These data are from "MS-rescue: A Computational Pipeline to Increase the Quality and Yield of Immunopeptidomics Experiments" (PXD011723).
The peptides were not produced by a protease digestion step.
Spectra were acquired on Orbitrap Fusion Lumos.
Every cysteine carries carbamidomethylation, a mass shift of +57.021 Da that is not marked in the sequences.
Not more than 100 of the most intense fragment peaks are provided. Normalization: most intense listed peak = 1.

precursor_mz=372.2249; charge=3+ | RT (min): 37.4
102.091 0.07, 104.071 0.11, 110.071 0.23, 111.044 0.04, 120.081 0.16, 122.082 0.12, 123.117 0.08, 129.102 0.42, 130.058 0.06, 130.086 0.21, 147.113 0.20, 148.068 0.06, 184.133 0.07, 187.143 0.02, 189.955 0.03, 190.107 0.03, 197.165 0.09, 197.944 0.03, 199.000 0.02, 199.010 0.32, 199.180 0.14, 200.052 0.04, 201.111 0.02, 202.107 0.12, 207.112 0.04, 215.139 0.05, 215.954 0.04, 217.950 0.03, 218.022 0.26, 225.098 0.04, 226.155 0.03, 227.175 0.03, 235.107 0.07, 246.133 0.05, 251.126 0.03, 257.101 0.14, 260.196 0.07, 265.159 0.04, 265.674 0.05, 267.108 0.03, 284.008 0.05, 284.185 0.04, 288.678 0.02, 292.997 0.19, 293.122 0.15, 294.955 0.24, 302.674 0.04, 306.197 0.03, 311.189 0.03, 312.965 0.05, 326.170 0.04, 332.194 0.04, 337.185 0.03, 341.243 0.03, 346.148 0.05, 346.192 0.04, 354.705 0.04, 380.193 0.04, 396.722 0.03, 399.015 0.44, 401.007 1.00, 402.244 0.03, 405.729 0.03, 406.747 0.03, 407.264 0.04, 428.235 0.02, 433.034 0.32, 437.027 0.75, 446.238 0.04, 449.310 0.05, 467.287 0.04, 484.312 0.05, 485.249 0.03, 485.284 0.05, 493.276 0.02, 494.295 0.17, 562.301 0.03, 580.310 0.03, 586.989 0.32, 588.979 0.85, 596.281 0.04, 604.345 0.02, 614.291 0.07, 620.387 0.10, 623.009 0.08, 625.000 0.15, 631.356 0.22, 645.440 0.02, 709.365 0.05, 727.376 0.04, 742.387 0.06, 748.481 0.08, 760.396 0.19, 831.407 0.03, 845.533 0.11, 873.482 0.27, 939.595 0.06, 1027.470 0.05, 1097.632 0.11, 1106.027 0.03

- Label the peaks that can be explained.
  147.113 y1 +K
260.196 y2 +I
407.264 y3 +F
494.295 y4 +S
631.356 y5 +H
760.396 y6 +E
873.482 y7 +L
484.312 b4
311.189 b5 2+ +H
354.705 b6 2+ +S
428.235 b7 2+ +F
129.102 y1-H2O
130.086 y1-NH3
742.387 y6-H2O
467.287 b4-NH3
604.345 b5-NH3
302.674 b5-NH3 2+
346.192 b6-NH3 2+
110.071 imm. H
120.081 imm. F

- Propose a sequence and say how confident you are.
  KLLEHSFIK
Conf.: 99%

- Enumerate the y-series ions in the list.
  y1, y2, y3, y4, y5, y6 and y7.